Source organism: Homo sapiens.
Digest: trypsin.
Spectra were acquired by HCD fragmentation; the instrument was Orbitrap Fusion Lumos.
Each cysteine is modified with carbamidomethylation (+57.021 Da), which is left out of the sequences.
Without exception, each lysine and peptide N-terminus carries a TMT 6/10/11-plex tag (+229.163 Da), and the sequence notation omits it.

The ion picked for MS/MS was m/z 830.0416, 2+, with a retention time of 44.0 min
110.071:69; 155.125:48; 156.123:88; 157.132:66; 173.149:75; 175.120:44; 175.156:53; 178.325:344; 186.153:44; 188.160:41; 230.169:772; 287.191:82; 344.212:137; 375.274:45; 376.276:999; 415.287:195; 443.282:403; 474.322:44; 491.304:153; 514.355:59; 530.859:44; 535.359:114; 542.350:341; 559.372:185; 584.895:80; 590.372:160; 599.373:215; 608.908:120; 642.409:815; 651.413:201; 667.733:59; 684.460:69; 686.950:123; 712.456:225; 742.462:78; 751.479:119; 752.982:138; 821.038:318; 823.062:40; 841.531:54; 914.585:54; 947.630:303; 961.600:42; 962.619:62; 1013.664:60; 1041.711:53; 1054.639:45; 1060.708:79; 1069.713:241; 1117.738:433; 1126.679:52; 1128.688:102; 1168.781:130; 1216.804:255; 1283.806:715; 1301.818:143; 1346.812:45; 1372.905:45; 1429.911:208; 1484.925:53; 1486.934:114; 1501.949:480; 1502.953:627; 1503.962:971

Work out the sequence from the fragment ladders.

At charge 2+, a precursor m/z of 830.0416 gives a neutral mass of 1658.069 Da.

Take water plus a proton (19.018) as the start and read the y series from the C-terminus:
y1 376.276: +357.258 = K(+229.16)
y2 491.304: +115.028 = D
y3 590.372: +99.068 = V
y4 947.630: +357.258 = K(+229.16)
y5 1060.708: +113.078 = L/I
y6 1117.738: +57.030 = G
y7 1216.804: +99.066 = V
y 1372.905: +156.101 = possibly R, or G + V (order not shown)
Last y ion to whole peptide (MH+): 286.17 = G with the terminal +229.16

Starting from a proton (1.007), the b series reads from the N-terminus:
b1 287.191: +286.184 = G with the terminal +229.16
b2 344.212: +57.021 = G
b3 443.282: +99.070 = V
b4 542.350: +99.068 = V
b5 599.373: +57.023 = G
b6 712.456: +113.083 = L/I
b7 1069.713: +357.257 = K(+229.16)
b8 1168.781: +99.068 = V
b9 1283.806: +115.025 = D
The last b ion falls 357.26 short of MH+ minus water, which corresponds to K(+229.16)

Match: GGVVGIKVDK, calculated mass 1658.070 Da. Note that the steps do not separate L from I.

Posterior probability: 99%
Interpreted peaks: 376.276 (y1); 491.304 (y2); 590.372 (y3); 947.630 (y4); 1060.708 (y5); 530.859 (y5++); 1117.738 (y6); 559.372 (y6++); 1216.804 (y7); 608.908 (y7++); 1372.905 (y9); 686.950 (y9++); 287.191 (b1); 344.212 (b2); 443.282 (b3); 542.350 (b4); 599.373 (b5); 712.456 (b6); 1069.713 (b7); 535.359 (b7++); 1168.781 (b8); 584.895 (b8++); 1283.806 (b9); 642.409 (b9++); 415.287 (a3); 514.355 (a4); 684.460 (a6); 821.038 (parent-H2O++); 230.169 (tag ion)